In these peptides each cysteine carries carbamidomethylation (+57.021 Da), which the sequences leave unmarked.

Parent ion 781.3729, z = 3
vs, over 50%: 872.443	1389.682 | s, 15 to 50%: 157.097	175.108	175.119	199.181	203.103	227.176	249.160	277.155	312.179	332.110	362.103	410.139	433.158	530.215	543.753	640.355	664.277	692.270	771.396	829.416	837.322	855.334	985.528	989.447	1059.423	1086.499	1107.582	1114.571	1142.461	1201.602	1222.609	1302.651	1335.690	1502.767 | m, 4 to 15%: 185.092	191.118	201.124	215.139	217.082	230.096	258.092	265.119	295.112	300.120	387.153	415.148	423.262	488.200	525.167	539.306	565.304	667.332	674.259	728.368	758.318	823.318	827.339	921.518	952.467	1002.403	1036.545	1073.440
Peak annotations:
175.119,y1 +R
312.179,y2 +H
539.306,y4 +NI
640.355,y5 +T
771.396,y6 +M
872.443,y7 +T
985.528,y8 +I
1114.571,y9 +E
1201.602,y10 +S
1302.651,y11 +T
1389.682,y12 +S
1502.767,y13 +I
203.103,b2 +TT
433.158,b4 +DD
185.092,b2-18
300.120,b3-18
415.148,b4-18
175.108,a2
199.181,int(LI-28)
201.124,int(IS)
215.139,int(IT)
217.082,int(TD)
227.176,int(LI)
249.160,int(YL-28)
277.155,int(YL)
295.112,int(MY)
332.110,int(TDD)
362.103,int(DDM)
410.139,int(DMY)
525.167,int(DDMY)
Proposed peptide: TTDDMYLISTSEITMTNIHR [99%]
Bond coverage: 14 of 19
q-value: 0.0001
Protein's organism: Fusobacterium nucleatum
Precursor neutral mass: 2341.097 Da

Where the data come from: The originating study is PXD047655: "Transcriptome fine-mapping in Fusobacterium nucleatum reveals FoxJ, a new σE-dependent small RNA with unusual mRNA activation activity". Taxonomy: Fusobacterium nucleatum subsp. nucleatum ATCC 23726. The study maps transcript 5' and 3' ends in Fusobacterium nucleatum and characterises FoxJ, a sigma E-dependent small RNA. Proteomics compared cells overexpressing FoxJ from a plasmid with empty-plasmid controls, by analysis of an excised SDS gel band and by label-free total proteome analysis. Recorded for this sample: strain: ATCC 23726; material: cells; genome: NZ_CP028109.1. The proteins underwent trypsin digestion. Acquired on Orbitrap Fusion with HCD.